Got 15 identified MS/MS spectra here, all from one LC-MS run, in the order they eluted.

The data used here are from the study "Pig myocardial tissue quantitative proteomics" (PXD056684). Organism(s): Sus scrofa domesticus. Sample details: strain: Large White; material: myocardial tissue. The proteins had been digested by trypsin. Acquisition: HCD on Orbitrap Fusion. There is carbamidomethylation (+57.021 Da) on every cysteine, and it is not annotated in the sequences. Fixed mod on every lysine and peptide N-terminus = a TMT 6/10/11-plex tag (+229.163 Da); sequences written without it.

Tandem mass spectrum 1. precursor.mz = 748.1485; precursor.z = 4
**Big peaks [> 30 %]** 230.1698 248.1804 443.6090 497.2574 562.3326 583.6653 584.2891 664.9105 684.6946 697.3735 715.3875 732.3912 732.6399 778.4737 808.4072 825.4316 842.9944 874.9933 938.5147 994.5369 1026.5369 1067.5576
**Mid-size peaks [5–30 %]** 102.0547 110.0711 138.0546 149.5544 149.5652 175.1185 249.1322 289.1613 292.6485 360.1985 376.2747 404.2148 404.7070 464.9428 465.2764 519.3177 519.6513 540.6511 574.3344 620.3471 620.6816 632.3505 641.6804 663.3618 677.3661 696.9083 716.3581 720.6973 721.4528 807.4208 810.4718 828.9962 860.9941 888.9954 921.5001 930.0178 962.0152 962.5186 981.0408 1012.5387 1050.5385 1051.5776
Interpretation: KKM[Oxidation]EGDLNEM[Oxidation]EIQLNHANR
Probability correct: 0.90
Also possible: none
Calculated mass: 2988.5730 Da
Cleavages seen: 7 of 18
Neutral mass: 2988.565 Da
What each peak is:
175.1185 y1
289.1613 y2
360.1985 y3
497.2574 y4
249.1322 y4^2
696.9083 b6^2
464.9428 b6^3
810.4718 b8^2
540.6511 b8^3
874.9933 b9^2
583.6653 b9^3
102.0547 immonium E
110.0711 immonium H
230.1698 whole tag
465.2764 b6^3 13C

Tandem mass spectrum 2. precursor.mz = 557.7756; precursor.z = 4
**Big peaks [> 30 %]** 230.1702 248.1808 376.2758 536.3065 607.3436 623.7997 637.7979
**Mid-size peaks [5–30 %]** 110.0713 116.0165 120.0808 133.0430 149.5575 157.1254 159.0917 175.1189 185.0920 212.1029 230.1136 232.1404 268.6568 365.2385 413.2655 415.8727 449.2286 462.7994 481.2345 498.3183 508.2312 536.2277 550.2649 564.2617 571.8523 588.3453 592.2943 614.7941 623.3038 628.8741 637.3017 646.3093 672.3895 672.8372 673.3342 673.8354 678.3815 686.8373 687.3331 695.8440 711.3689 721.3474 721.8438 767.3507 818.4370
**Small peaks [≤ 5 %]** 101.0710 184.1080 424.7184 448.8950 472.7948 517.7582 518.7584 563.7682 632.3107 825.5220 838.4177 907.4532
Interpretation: QTWHTTCFVCAACK
Probability correct: 0.90
Also possible: none
Calculated mass: 2227.0742 Da
Cleavages seen: 6 of 13
Neutral mass: 2227.073 Da
What each peak is:
376.2758 y1
536.3065 y2
268.6568 y2^2
607.3436 y3
678.3815 y4
838.4177 y5
646.3093 b8^2
695.8440 b9^2
563.7682 b7-H2O^2
564.2617 b7-NH3^2
637.3017 b8-H2O^2
637.7979 b8-NH3^2
686.8373 b9-H2O^2
687.3331 b9-NH3^2
767.3507 b10-NH3^2
101.0710 immonium Q
110.0713 immonium H
120.0808 immonium F
133.0430 immonium C(cam)
159.0917 immonium W
230.1702 whole tag

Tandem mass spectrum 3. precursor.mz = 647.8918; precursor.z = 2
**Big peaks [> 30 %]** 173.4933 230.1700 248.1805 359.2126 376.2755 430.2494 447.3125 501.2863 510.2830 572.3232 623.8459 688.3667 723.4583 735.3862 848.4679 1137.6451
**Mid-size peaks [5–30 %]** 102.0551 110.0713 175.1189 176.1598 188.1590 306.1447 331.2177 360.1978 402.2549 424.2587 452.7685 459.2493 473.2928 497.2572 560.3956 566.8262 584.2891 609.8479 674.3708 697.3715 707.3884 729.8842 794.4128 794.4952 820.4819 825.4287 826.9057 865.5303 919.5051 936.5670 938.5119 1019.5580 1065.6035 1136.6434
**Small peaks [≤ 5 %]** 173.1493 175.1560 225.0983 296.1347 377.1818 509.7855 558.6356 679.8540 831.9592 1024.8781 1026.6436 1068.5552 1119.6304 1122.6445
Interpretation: EAAAYIAK
Probability correct: 0.99
Also possible: none
Calculated mass: 1293.7698 Da
Cleavages seen: 7 of 7
Neutral mass: 1293.769 Da
What each peak is:
376.2755 y1
447.3125 y2
560.3956 y3
723.4583 y4
794.4952 y5
865.5303 y6
936.5670 y7
359.2126 b1
430.2494 b2
501.2863 b3
572.3232 b4
735.3862 b5
848.4679 b6
919.5051 b7
331.2177 a1
402.2549 a2
473.2928 a3
707.3884 a5
306.1447 int AAY
377.1818 int AAAY
102.0551 immonium E
230.1700 whole tag
Likely also present: KMEGDLNEM[Oxidation]EIQLSHANR, 4+, precursor 648.08. Ions: y1 175.1189, y3 360.1978, y4 497.2572, y5 584.2891, y6 697.3715, y7 825.4287, y8 938.5119, b5 1019.5580

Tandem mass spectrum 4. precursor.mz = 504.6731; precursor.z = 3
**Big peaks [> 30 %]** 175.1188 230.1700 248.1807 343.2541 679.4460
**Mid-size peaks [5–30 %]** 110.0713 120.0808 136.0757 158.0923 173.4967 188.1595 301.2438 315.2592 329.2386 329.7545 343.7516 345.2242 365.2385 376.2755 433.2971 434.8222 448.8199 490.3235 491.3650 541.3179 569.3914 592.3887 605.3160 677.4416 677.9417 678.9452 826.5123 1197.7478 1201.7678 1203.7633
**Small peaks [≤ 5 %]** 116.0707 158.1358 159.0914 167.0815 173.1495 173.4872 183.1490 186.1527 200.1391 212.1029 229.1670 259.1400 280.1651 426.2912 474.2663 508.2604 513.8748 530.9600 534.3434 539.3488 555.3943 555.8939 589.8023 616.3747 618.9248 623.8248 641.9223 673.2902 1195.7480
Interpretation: VKPLLQVTR
Probability correct: 0.99
Also possible: none
Calculated mass: 1510.9965 Da
Cleavages seen: 7 of 8
Neutral mass: 1510.997 Da
What each peak is:
175.1188 y1
616.3747 y5
365.2385 y6^2
826.5123 y7
592.3887 y8^2
329.2386 b1
343.7516 b2^2
448.8199 b4^2
569.3914 b6^2
618.9248 b7^2
158.0923 y1-NH3
259.1400 y2-NH3
301.2438 a1
230.1700 whole tag

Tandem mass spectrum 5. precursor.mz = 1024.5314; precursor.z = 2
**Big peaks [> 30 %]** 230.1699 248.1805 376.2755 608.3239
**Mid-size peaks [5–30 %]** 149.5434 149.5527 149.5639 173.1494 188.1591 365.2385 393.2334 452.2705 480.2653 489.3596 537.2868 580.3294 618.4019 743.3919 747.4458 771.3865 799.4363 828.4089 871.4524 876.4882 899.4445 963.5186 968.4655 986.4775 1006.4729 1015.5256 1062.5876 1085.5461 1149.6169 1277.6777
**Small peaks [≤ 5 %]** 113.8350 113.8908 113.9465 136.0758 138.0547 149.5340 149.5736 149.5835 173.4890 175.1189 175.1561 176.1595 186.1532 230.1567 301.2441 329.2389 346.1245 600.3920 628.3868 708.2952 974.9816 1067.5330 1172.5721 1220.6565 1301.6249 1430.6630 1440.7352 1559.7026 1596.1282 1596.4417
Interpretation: YSGAYGASVSEEELK
Probability correct: 0.99
Also possible: none
Calculated mass: 2047.0515 Da
Cleavages seen: 14 of 14
Neutral mass: 2047.048 Da
What each peak is:
376.2755 y1
489.3596 y2
618.4019 y3
747.4458 y4
876.4882 y5
963.5186 y6
1062.5876 y7
1149.6169 y8
1220.6565 y9
1277.6777 y10
1440.7352 y11
393.2334 b1
480.2653 b2
537.2868 b3
608.3239 b4
771.3865 b5
828.4089 b6
899.4445 b7
986.4775 b8
1085.5461 b9
1172.5721 b10
1301.6249 b11
1430.6630 b12
1559.7026 b13
600.3920 y3-H2O
968.4655 b8-H2O
1067.5330 b9-H2O
365.2385 a1
452.2705 a2
580.3294 a4
743.3919 a5
871.4524 a7
1015.5256 prec-H2O^2
346.1245 int SEE
136.0758 immonium Y
230.1699 whole tag

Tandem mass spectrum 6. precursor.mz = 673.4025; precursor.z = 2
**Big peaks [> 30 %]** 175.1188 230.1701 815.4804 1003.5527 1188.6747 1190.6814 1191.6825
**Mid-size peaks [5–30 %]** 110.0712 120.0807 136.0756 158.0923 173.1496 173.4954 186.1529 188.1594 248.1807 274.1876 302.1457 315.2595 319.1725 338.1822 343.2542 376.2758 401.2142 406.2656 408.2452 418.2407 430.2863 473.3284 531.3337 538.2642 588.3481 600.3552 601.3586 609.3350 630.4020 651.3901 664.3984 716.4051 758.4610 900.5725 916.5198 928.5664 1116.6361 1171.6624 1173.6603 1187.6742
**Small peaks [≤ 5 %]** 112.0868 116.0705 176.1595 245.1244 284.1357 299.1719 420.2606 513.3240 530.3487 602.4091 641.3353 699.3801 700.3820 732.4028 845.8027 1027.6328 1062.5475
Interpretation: LSTVQGIVGSR
Probability correct: 0.99
Also possible: none
Calculated mass: 1344.7928 Da
Cleavages seen: 9 of 10
Neutral mass: 1344.790 Da
What each peak is:
175.1188 y1
319.1725 y3
418.2407 y4
588.3481 y6
716.4051 y7
916.5198 y9
1003.5527 y10
343.2542 b1
430.2863 b2
531.3337 b3
630.4020 b4
758.4610 b5
815.4804 b6
928.5664 b7
1027.6328 b8
158.0923 y1-NH3
245.1244 y2-NH3
302.1457 y3-NH3
401.2142 y4-NH3
699.3801 y7-NH3
513.3240 b3-H2O
315.2595 a1
602.4091 a4
900.5725 a7
664.3984 prec-H2O^2
299.1719 int QGI
112.0868 immonium R-NH3
230.1701 whole tag

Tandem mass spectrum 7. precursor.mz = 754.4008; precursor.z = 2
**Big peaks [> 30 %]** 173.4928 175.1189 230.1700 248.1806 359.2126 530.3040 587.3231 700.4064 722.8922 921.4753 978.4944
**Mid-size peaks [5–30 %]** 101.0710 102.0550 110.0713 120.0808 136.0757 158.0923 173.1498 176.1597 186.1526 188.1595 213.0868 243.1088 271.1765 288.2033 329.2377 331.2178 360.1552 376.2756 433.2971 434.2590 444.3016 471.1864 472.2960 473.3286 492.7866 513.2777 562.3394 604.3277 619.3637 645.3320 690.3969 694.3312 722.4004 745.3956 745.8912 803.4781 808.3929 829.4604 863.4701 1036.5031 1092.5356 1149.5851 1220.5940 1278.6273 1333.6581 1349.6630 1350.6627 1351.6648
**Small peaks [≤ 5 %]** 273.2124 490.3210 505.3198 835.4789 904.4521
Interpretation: ELDLYDNQIR
Probability correct: 0.99
Also possible: none
Calculated mass: 1506.7881 Da
Cleavages seen: 9 of 9
Neutral mass: 1506.787 Da
What each peak is:
175.1189 y1
288.2033 y2
530.3040 y4
645.3320 y5
808.3929 y6
921.4753 y7
1036.5031 y8
1149.5851 y9
359.2126 b1
472.2960 b2
587.3231 b3
700.4064 b4
863.4701 b5
978.4944 b6
1092.5356 b7
1220.5940 b8
158.0923 y1-NH3
271.1765 y2-NH3
513.2777 y4-NH3
904.4521 y7-NH3
331.2178 a1
444.3016 a2
835.4789 a5
745.3956 prec-H2O^2
745.8912 prec-NH3^2
243.1088 int NQ
101.0710 immonium Q
102.0550 immonium E
136.0757 immonium Y
230.1700 whole tag

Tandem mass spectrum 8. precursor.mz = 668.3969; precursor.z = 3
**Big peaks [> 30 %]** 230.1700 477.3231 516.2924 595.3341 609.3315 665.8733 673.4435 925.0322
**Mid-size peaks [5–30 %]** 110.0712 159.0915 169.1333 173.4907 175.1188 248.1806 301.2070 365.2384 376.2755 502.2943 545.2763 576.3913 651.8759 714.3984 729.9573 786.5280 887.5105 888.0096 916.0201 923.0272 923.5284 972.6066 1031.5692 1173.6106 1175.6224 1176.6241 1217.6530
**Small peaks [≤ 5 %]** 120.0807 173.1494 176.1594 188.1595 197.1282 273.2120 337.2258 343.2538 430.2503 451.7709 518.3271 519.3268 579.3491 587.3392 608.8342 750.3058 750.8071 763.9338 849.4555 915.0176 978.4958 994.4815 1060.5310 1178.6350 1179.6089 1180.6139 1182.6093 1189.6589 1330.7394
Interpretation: AEDKEWLPVTK
Probability correct: 0.99
Also possible: none
Calculated mass: 2002.1708 Da
Cleavages seen: 10 of 10
From protein: Small ribosomal subunit protein uS5 (RPS2, A0A8D0NC99)
Neutral mass: 2002.169 Da
What each peak is:
376.2755 y1
477.3231 y2
576.3913 y3
673.4435 y4
337.2258 y4^2
786.5280 y5
972.6066 y6
729.9573 y8^2
301.2070 b1
430.2503 b2
545.2763 b3
451.7709 b4^2
1031.5692 b5
516.2924 b5^2
1217.6530 b6
609.3315 b6^2
1330.7394 b7
665.8733 b7^2
714.3984 b8^2
763.9338 b9^2
273.2120 a1
1189.6589 a6
169.1333 int PV-CO
197.1282 int PV
159.0915 immonium W
230.1700 whole tag

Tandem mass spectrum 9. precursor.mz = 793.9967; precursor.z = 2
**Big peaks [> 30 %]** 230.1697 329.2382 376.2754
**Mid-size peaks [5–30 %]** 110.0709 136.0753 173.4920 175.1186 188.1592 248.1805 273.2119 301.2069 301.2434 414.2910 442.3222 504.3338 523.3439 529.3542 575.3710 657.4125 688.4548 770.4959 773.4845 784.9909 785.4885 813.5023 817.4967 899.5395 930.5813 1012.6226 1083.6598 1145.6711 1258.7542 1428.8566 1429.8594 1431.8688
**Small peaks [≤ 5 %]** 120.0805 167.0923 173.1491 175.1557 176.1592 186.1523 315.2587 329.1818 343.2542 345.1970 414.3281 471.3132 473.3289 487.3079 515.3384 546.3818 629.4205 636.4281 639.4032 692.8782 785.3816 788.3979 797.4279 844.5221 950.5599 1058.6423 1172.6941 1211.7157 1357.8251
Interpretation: VLSQIELAQK
Probability correct: 0.99
Also possible: none
Calculated mass: 1585.9809 Da
Cleavages seen: 9 of 9
Neutral mass: 1585.979 Da
What each peak is:
376.2754 y1
504.3338 y2
575.3710 y3
688.4548 y4
817.4967 y5
930.5813 y6
1058.6423 y7
1145.6711 y8
1258.7542 y9
329.2382 b1
442.3222 b2
529.3542 b3
657.4125 b4
770.4959 b5
899.5395 b6
1012.6226 b7
1083.6598 b8
1211.7157 b9
487.3079 y2-NH3
639.4032 b4-H2O
301.2434 a1
414.3281 a2
629.4205 a4
784.9909 prec-H2O^2
785.4885 prec-NH3^2
329.1818 int LSQ
230.1697 whole tag
Likely also present: ALTGGIAHLFK, 2+, precursor 793.49. Ions: b2 414.2910, b3 515.3384, y2 523.3439, y3 636.4281, y4 773.4845, b7 813.5023, y5 844.5221, b8 950.5599, y9 1172.6941

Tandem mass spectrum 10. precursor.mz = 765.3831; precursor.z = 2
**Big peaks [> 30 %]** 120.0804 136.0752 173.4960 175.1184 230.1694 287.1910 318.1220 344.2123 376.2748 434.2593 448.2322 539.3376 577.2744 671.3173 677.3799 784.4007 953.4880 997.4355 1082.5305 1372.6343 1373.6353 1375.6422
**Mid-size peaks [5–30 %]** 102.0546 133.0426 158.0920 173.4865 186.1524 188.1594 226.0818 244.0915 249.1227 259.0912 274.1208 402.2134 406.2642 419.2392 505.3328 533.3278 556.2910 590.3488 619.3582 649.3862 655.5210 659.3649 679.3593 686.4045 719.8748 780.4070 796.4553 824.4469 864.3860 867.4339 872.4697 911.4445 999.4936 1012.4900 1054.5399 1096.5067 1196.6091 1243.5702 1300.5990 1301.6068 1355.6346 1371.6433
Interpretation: GFVGSFEELCR
Probability correct: 0.99
Also possible: none
Calculated mass: 1528.7547 Da
Cleavages seen: 9 of 10
From protein: Long-chain-fatty-acid--CoA ligase (ACSL1, A0A0B8S0C6)
Neutral mass: 1528.752 Da
What each peak is:
175.1184 y1
448.2322 y3
577.2744 y4
997.4355 y8
1096.5067 y9
1243.5702 y10
287.1910 b1
434.2593 b2
533.3278 b3
590.3488 b4
677.3799 b5
824.4469 b6
953.4880 b7
1082.5305 b8
1355.6346 b10
158.0920 y1-NH3
318.1220 y2-NH3
659.3649 b5-H2O
406.2642 a2
505.3328 a3
649.3862 a5
796.4553 a6
1054.5399 a8
102.0546 immonium E
120.0804 immonium F
133.0426 immonium C(cam)
230.1694 whole tag
Likely also present: AGSSFTMTVPFR, 2+, precursor 765.40. Ions: y3 419.2392, y5 619.3582, b5 679.3593, b6 780.4070, b7 911.4445, b8 1012.4900

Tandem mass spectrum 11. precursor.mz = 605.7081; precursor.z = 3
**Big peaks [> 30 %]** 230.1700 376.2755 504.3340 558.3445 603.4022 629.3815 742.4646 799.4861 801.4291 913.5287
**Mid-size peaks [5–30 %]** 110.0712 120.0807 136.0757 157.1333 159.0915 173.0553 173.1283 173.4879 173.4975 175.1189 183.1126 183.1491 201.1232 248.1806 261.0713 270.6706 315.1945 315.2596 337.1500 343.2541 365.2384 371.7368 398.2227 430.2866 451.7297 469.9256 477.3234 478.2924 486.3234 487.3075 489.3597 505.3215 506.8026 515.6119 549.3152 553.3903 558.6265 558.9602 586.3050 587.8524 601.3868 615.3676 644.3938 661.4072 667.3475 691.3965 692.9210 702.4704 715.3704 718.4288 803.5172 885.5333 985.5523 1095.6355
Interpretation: LSQALGNVTVVQK
Probability correct: 0.99
Also possible: none
Calculated mass: 1814.1031 Da
Cleavages seen: 12 of 12
Neutral mass: 1814.102 Da
What each peak is:
376.2755 y1
504.3340 y2
603.4022 y3
702.4704 y4
803.5172 y5
343.2541 b1
430.2866 b2
558.3445 b3
629.3815 b4
742.4646 b5
799.4861 b6
913.5287 b7
486.3234 y2-H2O
487.3075 y2-NH3
1095.6355 b9-H2O
315.2596 a1
601.3868 a4
885.5333 a7
173.1283 int VT-CO
183.1126 int VT-H2O
201.1232 int VT
230.1700 whole tag

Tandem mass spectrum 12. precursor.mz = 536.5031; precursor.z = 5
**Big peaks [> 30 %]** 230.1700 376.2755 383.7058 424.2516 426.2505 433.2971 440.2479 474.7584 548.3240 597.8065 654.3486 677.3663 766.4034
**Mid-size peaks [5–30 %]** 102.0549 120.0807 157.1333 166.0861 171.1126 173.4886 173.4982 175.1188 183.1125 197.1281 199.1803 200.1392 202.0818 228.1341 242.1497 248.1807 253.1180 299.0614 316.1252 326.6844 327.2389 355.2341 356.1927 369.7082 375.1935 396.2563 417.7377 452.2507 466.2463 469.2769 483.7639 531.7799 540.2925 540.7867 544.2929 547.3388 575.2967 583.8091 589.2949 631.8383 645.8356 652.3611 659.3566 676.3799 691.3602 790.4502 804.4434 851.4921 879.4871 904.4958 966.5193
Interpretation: GHLDNISNNLLIGAINIENGK via the M+1 peak
Probability correct: 0.90
Also possible: none
Calculated mass: 2676.4965 Da
Cleavages seen: 12 of 20
Neutral mass: 2677.479 Da (M+1 peak)
What each peak is:
376.2755 y1
433.2971 y2
547.3388 y3
676.3799 y4
424.2516 b2
652.3611 b4
326.6844 b4^2
766.4034 b5
383.7058 b5^2
879.4871 b6
440.2479 b6^2
966.5193 b7
483.7639 b7^2
540.7867 b8^2
597.8065 b9^2
654.3486 b10^2
659.3566 y4-NH3
375.1935 b5-NH3^2
474.7584 b7-H2O^2
531.7799 b8-H2O^2
589.2949 b9-NH3^2
645.8356 b10-NH3^2
396.2563 a2
851.4921 a6
171.1126 int IG
200.1392 int NI-CO
202.0818 int SN
228.1341 int NI
242.1497 int IGA
316.1252 int SNN
355.2341 int LIGA
356.1927 int GAIN
102.0549 immonium E
230.1700 whole tag

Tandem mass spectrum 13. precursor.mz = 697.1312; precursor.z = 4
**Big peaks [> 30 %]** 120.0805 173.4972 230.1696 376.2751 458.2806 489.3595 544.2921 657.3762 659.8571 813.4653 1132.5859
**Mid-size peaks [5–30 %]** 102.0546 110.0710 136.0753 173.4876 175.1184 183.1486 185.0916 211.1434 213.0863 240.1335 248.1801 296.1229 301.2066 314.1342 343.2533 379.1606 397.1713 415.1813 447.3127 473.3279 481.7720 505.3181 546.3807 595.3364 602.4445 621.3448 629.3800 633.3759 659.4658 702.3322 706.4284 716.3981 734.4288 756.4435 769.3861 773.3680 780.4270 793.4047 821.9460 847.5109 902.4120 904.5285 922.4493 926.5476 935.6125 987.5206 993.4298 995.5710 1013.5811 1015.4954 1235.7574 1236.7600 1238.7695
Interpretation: AENIVGLSLPDTTIPIECQEK
Probability correct: 0.99
Also possible: none
Calculated mass: 2784.4985 Da
Cleavages seen: 13 of 20
Neutral mass: 2784.496 Da
What each peak is:
376.2751 y1
505.3181 y2
633.3759 y3
793.4047 y4
922.4493 y5
1132.5859 y7
301.2066 b1
544.2921 b3
657.3762 b4
756.4435 b5
813.4653 b6
926.5476 b7
1013.5811 b8
995.5710 b8-H2O
629.3800 a4
296.1229 int PDT-H2O
314.1342 int PDT
415.1813 int PDTT
102.0546 immonium E
230.1696 whole tag
Likely also present: MEKDLNELQTLIEAHFENR, 4+, precursor 697.87. Ions: y1 175.1184, y5 702.3322, y6 773.3680, b3 847.5109, y7 902.4120, y8 1015.4954

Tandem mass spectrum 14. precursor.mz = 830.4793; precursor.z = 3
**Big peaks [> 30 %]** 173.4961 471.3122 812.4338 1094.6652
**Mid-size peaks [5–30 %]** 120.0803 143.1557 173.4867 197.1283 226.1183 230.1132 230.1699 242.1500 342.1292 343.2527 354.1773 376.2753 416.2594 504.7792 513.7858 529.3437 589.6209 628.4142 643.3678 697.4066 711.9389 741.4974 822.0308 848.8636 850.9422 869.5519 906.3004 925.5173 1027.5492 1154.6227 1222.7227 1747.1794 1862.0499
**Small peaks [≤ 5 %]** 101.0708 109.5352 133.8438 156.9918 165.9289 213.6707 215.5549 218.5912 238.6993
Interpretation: LQPEDITQIQPQQLVLQLR
Probability correct: 0.99
Also possible: none
Calculated mass: 2488.4216 Da
Cleavages seen: 13 of 18
Neutral mass: 2488.416 Da
What each peak is:
416.2594 y3
529.3437 y4
628.4142 y5
741.4974 y6
869.5519 y7
1094.6652 y9
1222.7227 y10
343.2527 b1
471.3122 b2
697.4066 b4
812.4338 b5
925.5173 b6
1154.6227 b8
226.1183 int QP
230.1132 int TQ
242.1500 int QI
342.1292 int PED
354.1773 int QPQ
101.0708 immonium Q
230.1699 whole tag

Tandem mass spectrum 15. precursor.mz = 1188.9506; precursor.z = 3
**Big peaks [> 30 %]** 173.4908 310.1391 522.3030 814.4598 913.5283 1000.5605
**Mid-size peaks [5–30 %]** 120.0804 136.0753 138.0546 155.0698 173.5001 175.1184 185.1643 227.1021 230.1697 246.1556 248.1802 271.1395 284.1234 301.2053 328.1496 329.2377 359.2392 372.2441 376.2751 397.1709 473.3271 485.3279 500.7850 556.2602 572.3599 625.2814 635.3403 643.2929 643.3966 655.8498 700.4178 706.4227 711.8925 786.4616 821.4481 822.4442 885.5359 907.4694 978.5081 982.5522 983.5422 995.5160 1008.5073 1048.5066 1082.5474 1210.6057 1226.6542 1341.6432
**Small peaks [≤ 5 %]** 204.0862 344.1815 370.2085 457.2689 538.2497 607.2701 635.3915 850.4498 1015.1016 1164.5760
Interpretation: AALSAGNVSPETIDSVIVGNVMQSSSDAIYLAR
Probability correct: 0.99
Also possible: none
Calculated mass: 3563.8344 Da
Cleavages seen: 21 of 32
From protein: Acetyl-CoA acyltransferase 2 (ACAA2, A0A8D0NUH5)
Neutral mass: 3563.830 Da
What each peak is:
175.1184 y1
246.1556 y2
359.2392 y3
522.3030 y4
635.3915 y5
706.4227 y6
821.4481 y7
995.5160 y9
1082.5474 y10
1210.6057 y11
1341.6432 y12
301.2053 b1
372.2441 b2
485.3279 b3
572.3599 b4
643.3966 b5
700.4178 b6
814.4598 b7
913.5283 b8
1000.5605 b9
1226.6542 b11
982.5522 b9-H2O
983.5422 b9-NH3
786.4616 a7
885.5359 a8
227.1021 int PE
271.1395 int GNV
310.1391 int PET-H2O
328.1496 int PET
344.1815 int ETI
370.2085 int VGNV
556.2602 int PETID
643.2929 int PETIDS
136.0753 immonium Y
230.1697 whole tag
822.4442 y7 13C